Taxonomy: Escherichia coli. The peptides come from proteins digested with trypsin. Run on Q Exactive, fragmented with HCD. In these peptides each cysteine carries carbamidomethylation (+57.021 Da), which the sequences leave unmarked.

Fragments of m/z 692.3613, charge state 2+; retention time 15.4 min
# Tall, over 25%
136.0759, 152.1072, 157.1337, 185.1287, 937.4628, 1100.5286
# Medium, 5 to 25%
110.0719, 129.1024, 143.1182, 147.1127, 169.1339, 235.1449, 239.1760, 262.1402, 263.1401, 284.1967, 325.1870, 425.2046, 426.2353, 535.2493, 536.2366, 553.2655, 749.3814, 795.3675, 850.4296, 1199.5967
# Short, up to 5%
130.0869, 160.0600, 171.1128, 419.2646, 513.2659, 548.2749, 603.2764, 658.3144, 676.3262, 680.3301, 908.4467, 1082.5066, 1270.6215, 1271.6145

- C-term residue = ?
  Lysine [K].

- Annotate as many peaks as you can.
  147.1127 y1 | 262.1402 y2 | 425.2046 y3 | 553.2655 y4 | 749.3814 y5 | 850.4296 y6 | 937.4628 y7 | 1100.5286 y8 | 1199.5967 y9 | 1270.6215 y10 | 185.1287 b2 | 284.1967 b3 | 129.1024 y1-18 | 130.0869 y1-17 | 535.2493 y4-18 | 536.2366 y4-17 | 1082.5066 y8-18 | 157.1337 a2 | 143.1182 int AV-28 | 171.1128 int AV | 235.1449 int VY-28 | 263.1401 int VY | 325.1870 int K[+68.0262]Q | 426.2353 int TK[+68.0262]Q | 513.2659 int STK[+68.0262]Q | 548.2749 int YSTK[+68.0262] | 603.2764 int K[+68.0262]QYD | 136.0759 imm Y | 1271.6145 y10 13C

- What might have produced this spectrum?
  {"LAVYSTK[+68.0262]QYDK": "99%"}

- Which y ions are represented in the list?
  y1, y2, y3, y4, y5, y6, y7, y8, y9 and y10.

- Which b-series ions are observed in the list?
  b2 and b3.

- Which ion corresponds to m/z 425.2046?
  m/z 425.2046 is assigned as y3, that is, the last 3 residues (YDK), charge 1+.

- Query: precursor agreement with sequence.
  The calculated value is m/z 692.3614, and the resulting error is -0.1 ppm.